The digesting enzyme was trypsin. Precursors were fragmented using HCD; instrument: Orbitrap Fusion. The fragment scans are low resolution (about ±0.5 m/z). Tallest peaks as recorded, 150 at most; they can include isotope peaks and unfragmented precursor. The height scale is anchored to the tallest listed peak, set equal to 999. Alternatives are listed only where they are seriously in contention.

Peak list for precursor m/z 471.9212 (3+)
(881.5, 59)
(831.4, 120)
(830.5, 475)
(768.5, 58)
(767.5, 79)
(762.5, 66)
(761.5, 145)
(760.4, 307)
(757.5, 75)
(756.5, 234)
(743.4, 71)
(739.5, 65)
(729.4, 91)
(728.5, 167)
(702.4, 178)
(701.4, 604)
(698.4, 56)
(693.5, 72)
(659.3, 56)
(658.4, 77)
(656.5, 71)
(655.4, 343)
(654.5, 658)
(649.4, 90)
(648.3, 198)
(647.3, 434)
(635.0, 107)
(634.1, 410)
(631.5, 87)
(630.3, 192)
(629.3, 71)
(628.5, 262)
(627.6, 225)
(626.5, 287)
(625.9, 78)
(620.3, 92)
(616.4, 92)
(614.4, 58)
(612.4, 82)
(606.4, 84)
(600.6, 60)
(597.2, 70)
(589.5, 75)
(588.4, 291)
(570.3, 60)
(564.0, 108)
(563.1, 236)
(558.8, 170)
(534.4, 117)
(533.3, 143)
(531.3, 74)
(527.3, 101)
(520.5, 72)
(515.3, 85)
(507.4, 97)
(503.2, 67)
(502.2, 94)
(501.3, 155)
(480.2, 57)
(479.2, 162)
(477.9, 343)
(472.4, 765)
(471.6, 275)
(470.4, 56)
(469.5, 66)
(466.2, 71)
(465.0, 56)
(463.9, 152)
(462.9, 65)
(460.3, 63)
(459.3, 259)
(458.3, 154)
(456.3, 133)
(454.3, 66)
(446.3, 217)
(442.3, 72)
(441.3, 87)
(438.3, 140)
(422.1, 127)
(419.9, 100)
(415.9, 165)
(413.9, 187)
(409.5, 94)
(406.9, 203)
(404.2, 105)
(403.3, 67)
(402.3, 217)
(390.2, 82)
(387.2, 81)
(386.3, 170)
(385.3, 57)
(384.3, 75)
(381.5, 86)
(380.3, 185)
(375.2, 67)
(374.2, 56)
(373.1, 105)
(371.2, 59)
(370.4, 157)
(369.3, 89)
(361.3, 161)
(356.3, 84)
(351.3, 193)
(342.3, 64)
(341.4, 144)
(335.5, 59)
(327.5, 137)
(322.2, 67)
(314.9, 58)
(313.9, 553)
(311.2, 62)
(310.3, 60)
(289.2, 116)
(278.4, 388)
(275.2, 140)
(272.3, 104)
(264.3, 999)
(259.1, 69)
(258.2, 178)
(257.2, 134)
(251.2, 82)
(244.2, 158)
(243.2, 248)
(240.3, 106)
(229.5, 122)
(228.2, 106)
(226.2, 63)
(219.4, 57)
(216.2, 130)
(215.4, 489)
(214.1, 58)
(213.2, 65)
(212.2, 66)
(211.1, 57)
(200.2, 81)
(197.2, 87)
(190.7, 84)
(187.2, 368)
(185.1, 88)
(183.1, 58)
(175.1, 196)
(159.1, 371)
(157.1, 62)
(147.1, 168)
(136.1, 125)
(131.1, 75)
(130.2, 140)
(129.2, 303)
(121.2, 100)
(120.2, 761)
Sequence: FGRPPVLNEEQK [99%]
PTMs: none; Chemical formula: C63H100N18O19; Bond coverage: 10 of 11; Order not fixed by the main ion series: G2-R3
What each peak is: 147.1: y1, 275.2: y2, 404.2: y3, 533.3: y4, 647.3: y5, 760.4: y6, 634.1: y11²⁺, 361.3: b3, 458.3: b4, 278.4: b5²⁺, 654.5: b6, 767.5: b7, 881.5: b8, 129.2: y1-H2O, 187.2: b2-H2O, 441.3: b8²⁺ or b4-NH3, 527.3: y9²⁺ or a5, 120.2: imm. F, 648.3: y5 iso1, 655.4: b6 iso1, 761.5: y6 iso1